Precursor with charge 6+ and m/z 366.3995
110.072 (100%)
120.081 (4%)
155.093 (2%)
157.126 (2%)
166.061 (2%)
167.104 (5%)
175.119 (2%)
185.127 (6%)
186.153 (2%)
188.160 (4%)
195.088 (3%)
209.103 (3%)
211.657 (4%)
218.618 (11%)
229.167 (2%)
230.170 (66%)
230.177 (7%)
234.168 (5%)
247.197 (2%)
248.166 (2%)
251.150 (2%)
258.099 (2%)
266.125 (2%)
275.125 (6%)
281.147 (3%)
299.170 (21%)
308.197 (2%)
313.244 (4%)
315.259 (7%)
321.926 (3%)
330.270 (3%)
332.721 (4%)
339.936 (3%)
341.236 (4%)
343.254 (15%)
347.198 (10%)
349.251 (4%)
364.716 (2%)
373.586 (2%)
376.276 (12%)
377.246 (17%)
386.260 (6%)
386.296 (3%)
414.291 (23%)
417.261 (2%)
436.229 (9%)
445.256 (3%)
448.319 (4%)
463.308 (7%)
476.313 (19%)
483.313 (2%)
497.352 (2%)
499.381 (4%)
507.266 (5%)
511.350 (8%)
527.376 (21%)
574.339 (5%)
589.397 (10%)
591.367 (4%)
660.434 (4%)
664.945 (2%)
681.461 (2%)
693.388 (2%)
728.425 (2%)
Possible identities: {"(tmt)-LALHK(tmt)PPLHHQSK(tmt)": 0.99}
Modifications: a TMT 6/10/11-plex tag on the N-terminus, a TMT 6/10/11-plex tag on K5 and a TMT 6/10/11-plex tag on K13
Formula: C93[13C]12H172N25[15N]3O22
Intensity explained: 62%
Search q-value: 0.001
Taxon: Homo sapiens
Precursor neutral mass: 2192.353 Da
Order not shown by the fragments: P7-L8
Labelled peaks:
110.072 (100%) (imm H)
120.081 (4%) (?)
155.093 (2%) (?)
157.126 (2%) (?)
166.061 (2%) (?)
167.104 (5%) (?)
175.119 (2%) (?)
185.127 (6%) (AL internal)
186.153 (2%) (?)
188.160 (4%) (?)
195.088 (3%) (?)
209.103 (3%) (?)
211.657 (4%) (?)
218.618 (11%) (?)
229.167 (2%) (?)
230.170 (66%) (intact tag)
230.177 (7%) (?)
234.168 (5%) (?)
247.197 (2%) (?)
248.166 (2%) (?)
251.150 (2%) (LH internal)
258.099 (2%) (?)
266.125 (2%) (HQ internal)
275.125 (6%) (HH internal)
281.147 (3%) (?)
299.170 (21%) (?)
308.197 (2%) (PPL internal)
313.244 (4%) (?)
315.259 (7%) (a(1))
321.926 (3%) (?)
330.270 (3%) (?)
332.721 (4%) (b(4)^2)
339.936 (3%) (?)
341.236 (4%) (b(5)^3)
343.254 (15%) (b(1))
347.198 (10%) (?)
349.251 (4%) (?)
364.716 (2%) (y(4)^2)
373.586 (2%) (b(6)^3)
376.276 (12%) (y(1))
377.246 (17%) (?)
386.260 (6%) (?)
386.296 (3%) (a(2))
414.291 (23%) (b(2))
417.261 (2%) (?)
436.229 (9%) (?)
445.256 (3%) (PPLH internal)
448.319 (4%) (?)
463.308 (7%) (y(2))
476.313 (19%) (?)
483.313 (2%) (?)
497.352 (2%) (?)
499.381 (4%) (a(3))
507.266 (5%) (?)
511.350 (8%) (b(5)^2)
527.376 (21%) (b(3))
574.339 (5%) (y(3)-17)
589.397 (10%) (?)
591.367 (4%) (y(3))
660.434 (4%) (?)
664.945 (2%) (b(8)^2)
681.461 (2%) (?)
693.388 (2%) (?)
728.425 (2%) (y(4))

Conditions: Origin (species): Homo sapiens. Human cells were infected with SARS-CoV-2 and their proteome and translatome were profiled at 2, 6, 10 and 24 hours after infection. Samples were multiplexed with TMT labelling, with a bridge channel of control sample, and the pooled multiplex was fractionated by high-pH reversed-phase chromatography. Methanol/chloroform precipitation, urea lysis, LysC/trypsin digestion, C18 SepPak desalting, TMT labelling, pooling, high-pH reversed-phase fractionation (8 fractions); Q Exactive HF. The sample: run type: fraction series; material: cells; fraction: 8. Digestion enzyme: trypsin. Precursors were fragmented using HCD; instrument: Q Exactive HF.